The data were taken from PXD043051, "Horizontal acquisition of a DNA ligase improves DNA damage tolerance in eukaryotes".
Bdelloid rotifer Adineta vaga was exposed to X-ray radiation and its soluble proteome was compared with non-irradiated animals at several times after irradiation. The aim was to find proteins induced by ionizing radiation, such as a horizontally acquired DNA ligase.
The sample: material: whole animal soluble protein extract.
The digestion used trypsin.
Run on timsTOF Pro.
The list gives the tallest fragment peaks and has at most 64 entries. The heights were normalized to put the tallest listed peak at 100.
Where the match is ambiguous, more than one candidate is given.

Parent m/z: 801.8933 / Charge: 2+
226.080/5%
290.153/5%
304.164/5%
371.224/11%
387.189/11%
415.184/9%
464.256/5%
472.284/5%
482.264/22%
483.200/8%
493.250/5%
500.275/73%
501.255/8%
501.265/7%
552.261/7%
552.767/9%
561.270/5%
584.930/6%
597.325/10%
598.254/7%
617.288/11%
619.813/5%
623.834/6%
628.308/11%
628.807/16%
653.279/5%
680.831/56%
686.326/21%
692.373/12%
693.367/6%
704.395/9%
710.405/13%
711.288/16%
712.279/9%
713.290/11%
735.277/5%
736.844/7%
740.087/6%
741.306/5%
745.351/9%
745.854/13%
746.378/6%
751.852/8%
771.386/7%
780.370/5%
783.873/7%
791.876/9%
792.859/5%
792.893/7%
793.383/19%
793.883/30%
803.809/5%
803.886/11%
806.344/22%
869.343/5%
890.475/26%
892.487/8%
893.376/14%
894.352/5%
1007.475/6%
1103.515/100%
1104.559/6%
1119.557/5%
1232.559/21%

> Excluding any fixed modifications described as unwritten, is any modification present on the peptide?
Nope.

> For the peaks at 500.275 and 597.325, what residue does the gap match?
The gap equals 97.050 and corresponds to proline (P), which has a residue mass of 97.053.

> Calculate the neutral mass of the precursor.
1601.772 Da [(m/z − 1.00728) × 2].

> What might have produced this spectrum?
IEKEPISMNEQER
Conf.: 99%

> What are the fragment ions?
- y2+, 304.16
- y4+, 561.27
- y6+, 806.34
- y7+, 893.38
- y9+, 1103.52
- y9++, 552.26
- y10+, 1232.56
- y11++, 680.83
- y12++, 745.35
- b3+, 371.22
- b4+, 500.28
- b5+, 597.33
- b6+, 710.41
- y12-NH3++, 736.84
- b4-H2O+, 482.26
- precursor-H2O++, 792.89
- precursor-NH3++, 793.38
- internal EKE, 387.19
- y12++ 13C, 745.85
- precursor-NH3++ 13C, 793.88

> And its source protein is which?
SH3 domain-containing protein (XAT740_LOCUS54188, A0A816EDA3, Adineta ricciae), residues 976 to 988.